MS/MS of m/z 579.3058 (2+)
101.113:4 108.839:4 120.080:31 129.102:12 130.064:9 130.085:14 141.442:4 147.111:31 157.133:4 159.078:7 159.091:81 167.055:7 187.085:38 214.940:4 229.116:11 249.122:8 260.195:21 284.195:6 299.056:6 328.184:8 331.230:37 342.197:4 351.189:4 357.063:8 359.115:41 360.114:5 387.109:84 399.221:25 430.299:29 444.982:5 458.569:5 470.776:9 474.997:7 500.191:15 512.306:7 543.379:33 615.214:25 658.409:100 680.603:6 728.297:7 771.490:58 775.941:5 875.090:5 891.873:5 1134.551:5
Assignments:
m/z 147.111: y1
m/z 260.195: y2
m/z 331.230: y3
m/z 430.299: y4
m/z 543.379: y5
m/z 658.409: y6
m/z 771.490: y7
m/z 387.109: b3
m/z 500.191: b4
m/z 615.214: b5
m/z 728.297: b6
m/z 129.102: y1-H2O
m/z 130.085: y1-NH3
m/z 470.776: y8-NH3^2
m/z 359.115: a3
m/z 229.116: LD internal
m/z 284.195: IVA internal
m/z 328.184: DIV internal
m/z 342.197: LDI internal
m/z 399.221: DIVA internal
m/z 159.091: imm. W
Match: C[Pyro-carbamidomethyl]GWLDIVALK (more likely than not, 70%); else another sequence or form (less likely, 30%)
Precursor neutral mass: 1156.597 Da

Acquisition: The sample comes from Marchantia polymorpha. Experimental condition: run type: fraction series; material: thallus with rhizoids; pooled conditions: Tak-1, Tak-2, Mpfer-1, Mpmri-1; extract: strong cation exchange fractionation; fraction: SCX fraction 7. Digestion: trypsin. Fragmentation was carried out by HCD, with Q Exactive Plus as the instrument.